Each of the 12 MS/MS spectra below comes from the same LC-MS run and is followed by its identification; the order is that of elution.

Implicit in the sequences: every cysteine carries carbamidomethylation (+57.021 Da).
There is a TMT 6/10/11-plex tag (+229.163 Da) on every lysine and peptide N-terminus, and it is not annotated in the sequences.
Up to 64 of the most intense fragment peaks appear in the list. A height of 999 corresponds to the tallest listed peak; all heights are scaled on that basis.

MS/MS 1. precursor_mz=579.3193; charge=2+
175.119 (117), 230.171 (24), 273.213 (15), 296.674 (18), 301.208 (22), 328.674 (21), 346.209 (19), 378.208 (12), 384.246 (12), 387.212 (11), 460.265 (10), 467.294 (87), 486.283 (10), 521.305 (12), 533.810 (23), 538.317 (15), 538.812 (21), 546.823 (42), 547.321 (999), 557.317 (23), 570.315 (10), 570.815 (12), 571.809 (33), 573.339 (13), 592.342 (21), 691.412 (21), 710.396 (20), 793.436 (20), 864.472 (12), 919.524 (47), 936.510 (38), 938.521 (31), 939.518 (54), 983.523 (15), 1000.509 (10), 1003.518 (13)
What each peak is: y1 (175.119), y5 (573.339), y6 (710.396), b1 (301.208), b4++ (328.674), b5++ (378.208), b7 (983.523), y7-CH4SO (793.436), b2-CH4SO (384.246), b3-CH4SO (521.305), b4-CH4SO (592.342), b5-CH4SO (691.412), b7-CH4SO (919.524), a1 (273.213), prec-CH4SO++ (547.321), prec-H2O++ (570.315), tag ion (230.171), prec-H2O++ M+1 (570.815)
Ranked matches:
1. AM[+15.9949]HAVIDR [fairly confident]
PTMs: oxidation on M2
Neutral mass: 1156.624 Da

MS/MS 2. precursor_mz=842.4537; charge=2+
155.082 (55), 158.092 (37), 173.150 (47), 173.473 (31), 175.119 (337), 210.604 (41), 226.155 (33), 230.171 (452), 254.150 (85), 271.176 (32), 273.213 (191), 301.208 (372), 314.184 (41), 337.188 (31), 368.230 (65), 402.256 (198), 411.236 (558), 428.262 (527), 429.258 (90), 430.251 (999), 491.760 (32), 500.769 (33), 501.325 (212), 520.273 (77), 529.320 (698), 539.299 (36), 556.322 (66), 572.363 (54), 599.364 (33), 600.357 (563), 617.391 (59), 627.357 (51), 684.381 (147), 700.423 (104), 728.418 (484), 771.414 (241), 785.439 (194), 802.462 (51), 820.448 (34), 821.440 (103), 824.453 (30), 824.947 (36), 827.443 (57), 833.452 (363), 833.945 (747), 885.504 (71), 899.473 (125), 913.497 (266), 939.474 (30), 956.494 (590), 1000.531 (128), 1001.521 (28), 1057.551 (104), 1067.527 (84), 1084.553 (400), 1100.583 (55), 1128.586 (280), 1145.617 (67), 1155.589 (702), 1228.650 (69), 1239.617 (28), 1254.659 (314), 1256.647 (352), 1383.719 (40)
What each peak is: y1 (175.119), y4 (428.262), y5 (556.322), y6 (627.357), y7 (684.381), y8 (771.414), y9 (899.473), y10 (956.494), y11 (1084.553), y12 (1155.589), y13 (1254.659), b1 (301.208), b2 (430.251), b3 (529.320), b4 (600.357), b5 (728.418), b6 (785.439), b7 (913.497), b8 (1000.531), b9 (1057.551), b10 (1128.586), b11 (1256.647), y1-NH3 (158.092), y3-NH3 (314.184), y4-NH3 (411.236), y5-NH3 (539.299), y10-NH3 (939.474), y11-NH3 (1067.527), b11-NH3 (1239.617), a1 (273.213), a2 (402.256), a3 (501.325), a4 (572.363), a5 (700.423), a7 (885.504), a11 (1228.650), prec-H2O++ (833.452), prec-NH3++ (833.945), int(PG) (155.082), int(PGV) (254.150), tag ion (230.171)
Ranked matches:
1. AEVAQGQSGAQPGVR [confident]
PTMs: only the fixed ones
Neutral mass: 1682.893 Da

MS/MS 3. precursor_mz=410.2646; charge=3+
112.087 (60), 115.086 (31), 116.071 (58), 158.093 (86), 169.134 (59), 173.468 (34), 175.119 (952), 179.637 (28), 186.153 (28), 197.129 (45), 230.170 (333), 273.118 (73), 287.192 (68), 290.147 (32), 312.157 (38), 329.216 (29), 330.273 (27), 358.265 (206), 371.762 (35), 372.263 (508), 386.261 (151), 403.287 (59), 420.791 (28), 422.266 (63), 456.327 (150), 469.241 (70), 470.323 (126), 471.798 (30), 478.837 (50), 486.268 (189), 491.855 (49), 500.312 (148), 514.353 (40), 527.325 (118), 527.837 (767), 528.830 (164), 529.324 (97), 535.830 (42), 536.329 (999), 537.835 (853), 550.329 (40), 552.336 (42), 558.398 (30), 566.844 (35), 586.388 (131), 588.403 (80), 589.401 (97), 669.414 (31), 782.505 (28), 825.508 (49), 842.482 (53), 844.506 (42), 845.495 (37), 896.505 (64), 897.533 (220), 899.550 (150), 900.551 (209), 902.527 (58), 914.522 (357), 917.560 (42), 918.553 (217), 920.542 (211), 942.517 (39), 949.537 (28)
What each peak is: y1 (175.119), y2 (290.147), y4 (486.268), y5++ (422.266), y6++ (471.798), b1 (287.192), b2 (386.261), b3++ (372.263), b4++ (420.791), b5++ (470.323), b6++ (527.837), y1-NH3 (158.093), y2-NH3 (273.118), y4-NH3 (469.241), y5-H2O (825.508), a2 (358.265), int(PVD) (312.157), int(KPVD) (669.414), Imm-R-NH3 (112.087), tag ion (230.170)
Ranked matches:
1. GVKPVDR [confident]
PTMs: only the fixed ones
Neutral mass: 1227.772 Da

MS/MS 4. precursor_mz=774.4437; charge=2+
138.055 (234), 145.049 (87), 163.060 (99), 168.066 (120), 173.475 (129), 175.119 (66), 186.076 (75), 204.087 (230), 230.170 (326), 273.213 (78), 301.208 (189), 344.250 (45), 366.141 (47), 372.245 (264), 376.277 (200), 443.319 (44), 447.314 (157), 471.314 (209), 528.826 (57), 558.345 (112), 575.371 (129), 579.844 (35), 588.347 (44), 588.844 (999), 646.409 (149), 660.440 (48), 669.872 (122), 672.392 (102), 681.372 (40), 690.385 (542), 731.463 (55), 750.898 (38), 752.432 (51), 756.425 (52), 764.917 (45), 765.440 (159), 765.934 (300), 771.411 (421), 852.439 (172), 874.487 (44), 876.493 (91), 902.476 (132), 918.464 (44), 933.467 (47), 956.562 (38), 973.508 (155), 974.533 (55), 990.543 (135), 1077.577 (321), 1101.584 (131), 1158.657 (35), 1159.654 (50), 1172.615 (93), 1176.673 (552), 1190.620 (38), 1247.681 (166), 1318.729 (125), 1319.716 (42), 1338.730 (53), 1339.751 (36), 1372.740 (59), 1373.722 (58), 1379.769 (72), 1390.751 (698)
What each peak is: y1 (376.277), y2 (447.314), y3 (575.371), y4 (646.409), y6 (876.493), y7 (990.543), y8 (1077.577), y10 (1247.681), b1 (301.208), b2 (372.245), b3 (471.314), b4 (558.345), b5 (672.392), b7 (902.476), b8 (973.508), b9 (1101.584), b10 (1172.615), a1 (273.213), a2 (344.250), a3 (443.319), a7 (874.487), prec-H2O++ (765.440), prec-NH3++ (765.934), tag ion (230.170)
Ranked matches:
1. AAVSNTEAQAK [confident]
PTMs: only the fixed ones
Neutral mass: 1546.873 Da

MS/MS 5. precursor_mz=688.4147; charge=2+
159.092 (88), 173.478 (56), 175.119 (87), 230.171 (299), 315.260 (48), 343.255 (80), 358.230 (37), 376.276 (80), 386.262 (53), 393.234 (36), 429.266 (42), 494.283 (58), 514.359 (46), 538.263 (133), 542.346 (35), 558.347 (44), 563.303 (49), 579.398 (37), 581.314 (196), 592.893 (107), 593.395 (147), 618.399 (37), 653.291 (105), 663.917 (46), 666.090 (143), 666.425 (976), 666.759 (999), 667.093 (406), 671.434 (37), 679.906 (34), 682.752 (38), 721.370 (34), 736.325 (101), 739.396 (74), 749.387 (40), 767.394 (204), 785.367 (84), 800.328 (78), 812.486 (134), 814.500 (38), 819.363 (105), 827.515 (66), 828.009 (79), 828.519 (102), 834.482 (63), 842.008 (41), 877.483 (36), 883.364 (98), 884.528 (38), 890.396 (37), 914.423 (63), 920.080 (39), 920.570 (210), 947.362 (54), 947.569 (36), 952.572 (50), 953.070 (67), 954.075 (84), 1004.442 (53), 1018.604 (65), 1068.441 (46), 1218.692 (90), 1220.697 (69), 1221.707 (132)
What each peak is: y1 (376.276), y3 (618.399), y5 (834.482), y6 (947.569), y7 (1018.604), b1 (358.230), b2 (429.266), b3 (542.346), a3 (514.359), prec-NH3++ (679.906), tag ion (230.171)
Ranked matches:
1. QALSELEK [fairly confident]
PTMs: only the fixed ones
Neutral mass: 1374.815 Da

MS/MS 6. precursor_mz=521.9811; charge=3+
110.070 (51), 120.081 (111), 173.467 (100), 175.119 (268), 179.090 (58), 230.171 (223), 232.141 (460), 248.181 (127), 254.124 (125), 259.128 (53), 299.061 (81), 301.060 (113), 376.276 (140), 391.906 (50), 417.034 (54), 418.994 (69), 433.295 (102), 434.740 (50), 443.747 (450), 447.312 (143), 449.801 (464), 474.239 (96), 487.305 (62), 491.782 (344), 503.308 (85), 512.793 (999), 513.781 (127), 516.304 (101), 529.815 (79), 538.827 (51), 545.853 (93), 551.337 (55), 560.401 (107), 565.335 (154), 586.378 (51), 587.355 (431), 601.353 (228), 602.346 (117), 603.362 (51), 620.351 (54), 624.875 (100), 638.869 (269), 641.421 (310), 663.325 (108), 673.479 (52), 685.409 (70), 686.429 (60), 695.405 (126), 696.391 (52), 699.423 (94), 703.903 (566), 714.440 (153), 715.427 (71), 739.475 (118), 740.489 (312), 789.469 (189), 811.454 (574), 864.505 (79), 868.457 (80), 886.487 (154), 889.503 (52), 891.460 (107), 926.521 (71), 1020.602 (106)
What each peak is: y1 (175.119), y5 (620.351), y7++ (545.853), y8++ (603.362), b2 (474.239), b5++ (529.815), b6++ (565.335), b7++ (638.869), b8++ (695.405), prec-NH3+++ (516.304), Imm-F (120.081), tag ion (230.171)
Ranked matches:
1. EDKINAFIR [fairly confident]
PTMs: only the fixed ones
Neutral mass: 1562.921 Da

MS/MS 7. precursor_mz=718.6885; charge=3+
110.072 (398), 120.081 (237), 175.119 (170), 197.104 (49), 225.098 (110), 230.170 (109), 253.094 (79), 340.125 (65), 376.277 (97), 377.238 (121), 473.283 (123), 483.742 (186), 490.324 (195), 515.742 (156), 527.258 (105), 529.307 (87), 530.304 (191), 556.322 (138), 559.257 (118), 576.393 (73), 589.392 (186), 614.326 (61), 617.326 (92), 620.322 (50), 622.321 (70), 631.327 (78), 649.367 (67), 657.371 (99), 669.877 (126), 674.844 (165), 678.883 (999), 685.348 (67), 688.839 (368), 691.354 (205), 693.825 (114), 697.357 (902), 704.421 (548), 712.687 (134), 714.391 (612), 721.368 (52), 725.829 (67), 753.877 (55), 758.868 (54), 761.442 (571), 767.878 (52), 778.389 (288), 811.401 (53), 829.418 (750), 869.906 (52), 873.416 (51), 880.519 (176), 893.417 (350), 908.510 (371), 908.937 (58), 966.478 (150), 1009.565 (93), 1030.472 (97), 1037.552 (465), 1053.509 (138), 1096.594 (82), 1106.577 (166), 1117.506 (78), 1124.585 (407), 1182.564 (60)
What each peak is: y1 (175.119), y5 (473.283), y6 (620.322), y7 (721.368), y8 (778.389), y9 (893.417), y10 (1030.472), y10++ (515.742), y11 (1117.506), y11++ (559.257), y14++ (725.829), b1 (377.238), b2 (490.324), b3 (589.392), b4 (704.421), b5 (761.442), b6 (908.510), b7 (1037.552), b8 (1124.585), b9++ (631.327), b10++ (688.839), b12++ (767.878), b14++ (869.906), y6-CH4SO (556.322), y7-CH4SO (657.371), y8-CH4SO (714.391), y9-CH4SO (829.418), y10-CH4SO (966.478), y10-CH4SO++ (483.742), y11-CH4SO (1053.509), y11-CH4SO++ (527.258), y14-CH4SO++ (693.825), b8-H2O (1106.577), b9-H2O++ (622.321), b12-H2O++ (758.868), a6 (880.519), a7 (1009.565), a8 (1096.594), prec-CH4SO+++ (697.357), prec-H2O+++ (712.687), int(SH-CO) (197.104), int(SH) (225.098), int(HD) (253.094), int(SHD) (340.125), Imm-H (110.072), Imm-F (120.081), tag ion (230.170)
Ranked matches:
1. FLVDGFESHDGTM[+15.9949]GAAVR [confident]
PTMs: oxidation on M13
Neutral mass: 2153.044 Da

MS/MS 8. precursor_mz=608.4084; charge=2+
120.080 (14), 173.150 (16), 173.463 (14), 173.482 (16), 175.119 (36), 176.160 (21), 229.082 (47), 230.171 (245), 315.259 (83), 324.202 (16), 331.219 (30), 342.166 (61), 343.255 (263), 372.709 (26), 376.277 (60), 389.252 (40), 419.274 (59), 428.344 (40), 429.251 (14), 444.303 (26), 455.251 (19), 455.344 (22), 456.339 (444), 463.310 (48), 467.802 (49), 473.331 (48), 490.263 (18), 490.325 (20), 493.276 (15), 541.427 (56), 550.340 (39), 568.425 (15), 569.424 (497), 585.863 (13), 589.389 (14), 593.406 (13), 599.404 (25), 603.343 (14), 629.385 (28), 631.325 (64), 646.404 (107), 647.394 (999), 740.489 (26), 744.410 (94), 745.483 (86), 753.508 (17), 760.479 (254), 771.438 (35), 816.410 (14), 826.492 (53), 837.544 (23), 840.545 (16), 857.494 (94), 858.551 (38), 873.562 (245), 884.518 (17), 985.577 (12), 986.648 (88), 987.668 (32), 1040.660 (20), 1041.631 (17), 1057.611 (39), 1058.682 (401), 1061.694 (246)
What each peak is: y1 (376.277), y2 (463.310), y3 (550.340), y4 (647.394), y4++ (324.202), y5 (760.479), y6 (873.562), b1 (343.255), b2 (456.339), b3 (569.424), b5 (753.508), b6 (840.545), y4-H2O (629.385), a1 (315.259), a2 (428.344), a3 (541.427), prec-H2O++ (599.404), tag ion (230.171)
Ranked matches:
1. LLLPSSK [confident]
PTMs: only the fixed ones
Neutral mass: 1214.802 Da

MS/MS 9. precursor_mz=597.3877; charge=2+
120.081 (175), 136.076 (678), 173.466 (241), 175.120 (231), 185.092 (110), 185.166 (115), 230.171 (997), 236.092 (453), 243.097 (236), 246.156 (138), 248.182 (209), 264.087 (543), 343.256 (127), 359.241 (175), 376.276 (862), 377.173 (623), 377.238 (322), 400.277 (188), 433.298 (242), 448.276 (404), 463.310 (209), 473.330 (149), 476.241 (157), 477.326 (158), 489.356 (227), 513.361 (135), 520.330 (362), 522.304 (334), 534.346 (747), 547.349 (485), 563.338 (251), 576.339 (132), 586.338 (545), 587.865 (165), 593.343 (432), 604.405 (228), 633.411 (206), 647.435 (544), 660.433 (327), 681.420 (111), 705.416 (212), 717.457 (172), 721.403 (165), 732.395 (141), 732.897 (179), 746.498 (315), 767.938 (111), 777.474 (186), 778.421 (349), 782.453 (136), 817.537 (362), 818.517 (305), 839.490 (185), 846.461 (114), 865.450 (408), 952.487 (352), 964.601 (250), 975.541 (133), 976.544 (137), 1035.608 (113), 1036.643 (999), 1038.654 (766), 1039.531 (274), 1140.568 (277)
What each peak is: y1 (376.276), y2 (477.326), y3 (534.346), y4 (647.435), y5 (746.498), y6 (817.537), b1 (377.238), b2 (448.276), b3 (547.349), b4 (660.433), b5 (717.457), Imm-F (120.081), tag ion (230.171)
Ranked matches:
1. FAVLGTK [confident]
PTMs: only the fixed ones
Neutral mass: 1192.761 Da

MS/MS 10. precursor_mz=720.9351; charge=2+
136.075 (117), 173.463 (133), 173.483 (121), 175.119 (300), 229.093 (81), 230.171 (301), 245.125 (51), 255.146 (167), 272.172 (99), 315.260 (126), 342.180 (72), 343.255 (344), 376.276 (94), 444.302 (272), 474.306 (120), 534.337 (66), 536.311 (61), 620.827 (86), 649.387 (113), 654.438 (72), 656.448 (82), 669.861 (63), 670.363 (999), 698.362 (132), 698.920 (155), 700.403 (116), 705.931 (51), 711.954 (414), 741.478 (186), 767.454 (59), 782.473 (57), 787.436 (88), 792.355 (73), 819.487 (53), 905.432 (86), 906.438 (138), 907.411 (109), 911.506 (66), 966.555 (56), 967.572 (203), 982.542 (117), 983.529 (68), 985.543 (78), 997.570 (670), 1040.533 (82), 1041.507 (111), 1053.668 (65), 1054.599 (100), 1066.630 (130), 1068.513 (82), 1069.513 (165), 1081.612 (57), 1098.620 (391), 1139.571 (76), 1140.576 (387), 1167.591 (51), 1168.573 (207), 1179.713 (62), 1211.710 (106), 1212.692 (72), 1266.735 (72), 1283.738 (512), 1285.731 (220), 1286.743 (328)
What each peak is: y1 (175.119), y4 (474.306), y6 (700.403), y7 (787.436), y9 (997.570), y10 (1098.620), b1 (343.255), b2 (444.302), b4 (654.438), b5 (741.478), b7 (967.572), b8 (1066.630), b9 (1179.713), b10 (1266.735), y2-NH3 (245.125), a1 (315.260), tag ion (230.171)
Ranked matches:
1. LTPLSPEVISR [confident]
PTMs: only the fixed ones
Neutral mass: 1439.856 Da

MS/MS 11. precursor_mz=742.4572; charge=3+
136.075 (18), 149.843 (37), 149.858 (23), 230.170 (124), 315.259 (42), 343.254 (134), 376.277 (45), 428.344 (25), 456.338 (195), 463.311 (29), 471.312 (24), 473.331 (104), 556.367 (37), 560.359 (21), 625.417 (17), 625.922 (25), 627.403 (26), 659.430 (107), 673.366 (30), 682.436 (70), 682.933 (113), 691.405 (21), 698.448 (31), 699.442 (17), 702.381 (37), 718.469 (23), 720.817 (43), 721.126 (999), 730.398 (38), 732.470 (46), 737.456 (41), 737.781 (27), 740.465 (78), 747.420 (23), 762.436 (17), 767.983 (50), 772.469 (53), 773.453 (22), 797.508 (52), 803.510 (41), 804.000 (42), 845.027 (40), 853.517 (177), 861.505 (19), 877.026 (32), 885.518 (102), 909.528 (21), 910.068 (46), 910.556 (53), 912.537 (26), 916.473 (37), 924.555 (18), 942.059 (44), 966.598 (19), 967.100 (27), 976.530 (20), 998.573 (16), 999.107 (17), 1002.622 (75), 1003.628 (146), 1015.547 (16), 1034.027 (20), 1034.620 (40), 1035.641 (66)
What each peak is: y1 (376.277), y2 (473.331), y4 (691.405), y5 (762.436), y6 (861.505), y7 (976.530), y10++ (772.469), y12++ (885.518), y13++ (942.059), b1 (343.254), b2 (456.338), b4 (682.436), b7++ (625.417), b8++ (682.933), b9++ (732.470), b10++ (767.983), b11++ (803.510), b12++ (877.026), y3-CH4SO (556.367), y4-CH4SO (627.403), y6-CH4SO (797.508), y7-CH4SO (912.537), y10-CH4SO++ (740.465), y12-CH4SO++ (853.517), a1 (315.259), a2 (428.344), prec-CH4SO+++ (721.126), int(PEPIKD) (909.528), tag ion (230.170), b7++ M+1 (625.922)
Ranked matches:
1. LLPEPIKDVAAM[+15.9949]PK [confident]
PTMs: oxidation on M12
Neutral mass: 2224.350 Da

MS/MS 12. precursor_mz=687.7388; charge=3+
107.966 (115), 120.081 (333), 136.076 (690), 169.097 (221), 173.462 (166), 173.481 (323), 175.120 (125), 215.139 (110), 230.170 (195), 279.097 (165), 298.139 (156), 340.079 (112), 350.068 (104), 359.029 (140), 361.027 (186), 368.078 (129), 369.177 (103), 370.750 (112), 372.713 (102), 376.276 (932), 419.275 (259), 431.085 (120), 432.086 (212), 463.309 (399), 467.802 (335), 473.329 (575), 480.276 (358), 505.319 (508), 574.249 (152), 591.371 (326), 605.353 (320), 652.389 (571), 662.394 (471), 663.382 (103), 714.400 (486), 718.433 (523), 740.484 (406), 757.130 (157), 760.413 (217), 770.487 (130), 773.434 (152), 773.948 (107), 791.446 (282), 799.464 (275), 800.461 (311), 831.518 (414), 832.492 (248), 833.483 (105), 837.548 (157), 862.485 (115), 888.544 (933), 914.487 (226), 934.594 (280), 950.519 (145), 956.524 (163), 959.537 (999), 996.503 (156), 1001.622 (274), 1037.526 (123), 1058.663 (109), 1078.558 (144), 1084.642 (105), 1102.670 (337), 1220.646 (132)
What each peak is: y1 (376.276), y2 (463.309), y3 (591.371), y5 (791.446), y6 (862.485), y7 (959.537), y7++ (480.276), b3 (605.353), b4 (718.433), b5 (831.518), b6 (888.544), b7 (1001.622), b8 (1102.670), y5-H2O (773.434), y11-H2O++ (663.382), int(PA) (169.097), int(LT) (215.139), int(PAE) (298.139), int(PAEA) (369.177), Imm-F (120.081), tag ion (230.170)
Ranked matches:
1. VFELIGLTPAEAQSK [confident]
PTMs: only the fixed ones
Neutral mass: 2060.195 Da

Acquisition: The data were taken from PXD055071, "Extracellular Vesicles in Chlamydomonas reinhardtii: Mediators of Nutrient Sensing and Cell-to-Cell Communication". The origin of the sample is Chlamydomonas reinhardtii. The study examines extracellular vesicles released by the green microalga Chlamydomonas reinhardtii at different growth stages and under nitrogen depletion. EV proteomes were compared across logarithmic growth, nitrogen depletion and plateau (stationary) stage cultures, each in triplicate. Experimental condition: material: extracellular vesicles from culture medium. The protease here was trypsin. Data were collected with HCD fragmentation on Orbitrap Fusion.